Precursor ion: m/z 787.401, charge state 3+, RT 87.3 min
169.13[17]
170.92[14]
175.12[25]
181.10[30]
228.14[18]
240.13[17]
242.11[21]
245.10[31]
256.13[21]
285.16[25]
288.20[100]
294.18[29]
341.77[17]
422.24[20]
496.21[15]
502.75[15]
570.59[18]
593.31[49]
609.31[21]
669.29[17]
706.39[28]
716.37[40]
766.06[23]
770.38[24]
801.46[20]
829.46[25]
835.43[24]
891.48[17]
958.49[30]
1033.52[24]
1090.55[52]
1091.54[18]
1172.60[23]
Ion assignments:
  422.24 y3 +FQK
  593.31 y5 +GN
  706.39 y6 +L
  835.43 y7 +E
  1033.52 y9 +PT
  1090.55 y10 +G
  716.37 b7
  829.46 b8 +I
  958.49 b9 +E
  256.13 b2-NH3
  801.46 a8
  242.11 internal-PSG
  285.16 internal-LGN
Putative peptide: SK(cam)LAAMGIEPSGAGPTELGNFQK, 30%; else (cam)-SKLAAMGIEPSGAGPTELGNFQK, 10%; else another sequence or form, 60%

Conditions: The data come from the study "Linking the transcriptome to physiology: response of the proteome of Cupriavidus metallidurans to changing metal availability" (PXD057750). Species of origin: Cupriavidus metallidurans CH34. Recorded for this sample: medium: Tris-buffered mineral salt medium with sodium gluconate. The proteins underwent trypsin digestion. Instrument: Orbitrap Exploris 480 (fragmentation by HCD).